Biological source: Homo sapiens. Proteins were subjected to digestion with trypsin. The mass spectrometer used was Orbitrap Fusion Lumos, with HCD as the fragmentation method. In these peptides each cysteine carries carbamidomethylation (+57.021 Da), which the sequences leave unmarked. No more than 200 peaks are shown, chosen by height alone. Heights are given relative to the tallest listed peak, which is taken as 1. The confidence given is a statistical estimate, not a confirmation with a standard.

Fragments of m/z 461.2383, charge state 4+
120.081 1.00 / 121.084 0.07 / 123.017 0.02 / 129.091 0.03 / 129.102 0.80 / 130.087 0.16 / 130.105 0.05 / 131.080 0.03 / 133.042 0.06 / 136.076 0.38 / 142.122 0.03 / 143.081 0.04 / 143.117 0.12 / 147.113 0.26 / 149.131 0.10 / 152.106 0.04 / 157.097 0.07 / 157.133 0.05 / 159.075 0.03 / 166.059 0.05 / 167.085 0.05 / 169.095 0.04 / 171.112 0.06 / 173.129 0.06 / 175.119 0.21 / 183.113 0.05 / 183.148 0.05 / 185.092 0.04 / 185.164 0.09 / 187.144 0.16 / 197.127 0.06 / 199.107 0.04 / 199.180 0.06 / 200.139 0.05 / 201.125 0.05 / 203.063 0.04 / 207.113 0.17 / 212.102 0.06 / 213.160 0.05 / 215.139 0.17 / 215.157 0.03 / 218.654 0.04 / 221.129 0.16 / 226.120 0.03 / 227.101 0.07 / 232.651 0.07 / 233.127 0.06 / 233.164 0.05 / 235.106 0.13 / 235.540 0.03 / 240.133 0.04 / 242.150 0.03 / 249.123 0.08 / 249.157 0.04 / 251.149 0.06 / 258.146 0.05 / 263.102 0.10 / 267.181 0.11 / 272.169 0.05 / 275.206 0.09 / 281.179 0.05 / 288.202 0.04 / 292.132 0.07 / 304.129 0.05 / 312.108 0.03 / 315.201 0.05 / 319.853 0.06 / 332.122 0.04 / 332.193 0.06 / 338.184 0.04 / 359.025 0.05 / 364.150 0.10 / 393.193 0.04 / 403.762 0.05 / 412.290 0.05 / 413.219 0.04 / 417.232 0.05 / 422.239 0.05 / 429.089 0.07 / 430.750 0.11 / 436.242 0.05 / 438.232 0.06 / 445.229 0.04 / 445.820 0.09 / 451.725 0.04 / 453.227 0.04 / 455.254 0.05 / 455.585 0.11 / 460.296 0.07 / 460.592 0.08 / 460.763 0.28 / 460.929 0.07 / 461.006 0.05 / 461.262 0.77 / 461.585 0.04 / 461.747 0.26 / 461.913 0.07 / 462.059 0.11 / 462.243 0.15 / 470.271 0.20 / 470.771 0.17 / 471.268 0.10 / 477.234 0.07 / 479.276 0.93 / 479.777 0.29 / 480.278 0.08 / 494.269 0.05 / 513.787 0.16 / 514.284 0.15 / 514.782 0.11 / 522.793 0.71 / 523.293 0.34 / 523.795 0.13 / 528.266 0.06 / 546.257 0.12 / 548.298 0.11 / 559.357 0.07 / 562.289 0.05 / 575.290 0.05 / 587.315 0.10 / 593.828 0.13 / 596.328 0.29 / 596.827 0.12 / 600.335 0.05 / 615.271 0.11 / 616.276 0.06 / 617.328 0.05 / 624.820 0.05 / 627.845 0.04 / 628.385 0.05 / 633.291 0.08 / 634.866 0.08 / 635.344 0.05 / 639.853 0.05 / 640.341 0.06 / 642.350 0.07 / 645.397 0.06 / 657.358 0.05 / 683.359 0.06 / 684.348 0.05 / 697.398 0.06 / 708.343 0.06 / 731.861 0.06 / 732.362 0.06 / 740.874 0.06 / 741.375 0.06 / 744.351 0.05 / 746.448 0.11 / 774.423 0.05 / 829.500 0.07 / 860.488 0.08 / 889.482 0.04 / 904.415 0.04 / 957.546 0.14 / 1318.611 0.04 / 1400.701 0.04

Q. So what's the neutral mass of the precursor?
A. Computed: 1840.924 Da. Method: (m/z − 1.00728) × 4.

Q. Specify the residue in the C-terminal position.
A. Residue: lysine (K).

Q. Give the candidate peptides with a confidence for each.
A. LTFDSSFSPNTGKKNAK (prob. 0.99)

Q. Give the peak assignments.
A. y1 = 147.113, y3 = 332.193, y7 = 746.448, y8 = 860.488, y8++ = 430.750, y9 = 957.546, y9++ = 479.276, y9+++ = 319.853, y10++ = 522.793, y11++ = 596.328, y13++ = 683.359, y14++ = 740.874, b2 = 215.139, b4 = 477.234, y1-H2O = 129.102, y1-NH3 = 130.087, y2-H2O = 200.139, y2-NH3 = 201.125, y8-NH3++ = 422.239, y9-H2O++ = 470.271, y10-H2O++ = 513.787, y14-H2O++ = 731.861, b2-H2O = 197.127, b5-H2O = 546.257, b6-H2O = 633.291, a2 = 187.144, int(TG-CO) = 131.080, int(SP-CO) = 157.097, int(TG) = 159.075, int(SP) = 185.092, int(SF-CO) = 207.113, int(PN) = 212.102, int(TF-CO) = 221.129, int(SF) = 235.106, int(TF) = 249.123, int(FD) = 263.102, int(TFD) = 364.150, immonium F = 120.081, immonium F M+1 = 121.084, y1-H2O M+1 = 130.105, y9-H2O++ M+1 = 470.771, y9-H2O++ M+2 = 471.268, y9++ M+1 = 479.777, y9++ M+2 = 480.278, y10-H2O++ M+1 = 514.284, y10-H2O++ M+2 = 514.782, y10++ M+1 = 523.293, y10++ M+2 = 523.795, y11++ M+1 = 596.827, y14-H2O++ M+1 = 732.362, y14++ M+1 = 741.375